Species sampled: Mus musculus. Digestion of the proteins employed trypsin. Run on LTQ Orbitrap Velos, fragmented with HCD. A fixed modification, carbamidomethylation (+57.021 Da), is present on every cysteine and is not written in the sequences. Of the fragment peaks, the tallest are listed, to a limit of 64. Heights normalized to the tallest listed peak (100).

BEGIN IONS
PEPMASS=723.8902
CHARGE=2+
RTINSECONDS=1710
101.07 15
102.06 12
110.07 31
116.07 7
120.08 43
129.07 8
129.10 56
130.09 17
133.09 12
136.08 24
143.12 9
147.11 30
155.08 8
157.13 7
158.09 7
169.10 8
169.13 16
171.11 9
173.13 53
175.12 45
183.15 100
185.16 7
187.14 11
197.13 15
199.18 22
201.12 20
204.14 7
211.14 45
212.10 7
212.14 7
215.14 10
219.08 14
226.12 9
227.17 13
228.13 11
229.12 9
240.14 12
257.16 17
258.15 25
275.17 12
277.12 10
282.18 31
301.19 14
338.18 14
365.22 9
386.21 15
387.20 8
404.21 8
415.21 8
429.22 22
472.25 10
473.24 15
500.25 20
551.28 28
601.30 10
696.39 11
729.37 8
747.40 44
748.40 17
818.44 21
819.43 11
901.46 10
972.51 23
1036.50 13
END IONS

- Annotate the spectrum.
  y1 +K 147.11; y2 +Q 275.17; y3 +E 404.21; y4 +F 551.28; y6 +PV 747.40; y7 +A 818.44; b2 +SI 201.12; y1-H2O 129.10; y1-NH3 130.09; y2-H2O 257.16; y3-H2O 386.21; y9-CH4SO 972.51; a2 173.13; PLA internal 282.18; PLAM[Oxidation] internal 429.22; PLAM[Oxidation]A internal 500.25; PVFEQ internal 601.30; Imm-Q 101.07; Imm-E 102.06; Imm-F 120.08

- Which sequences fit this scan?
  SIPLAM[Oxidation]APVFEQK
How sure: confident, 99%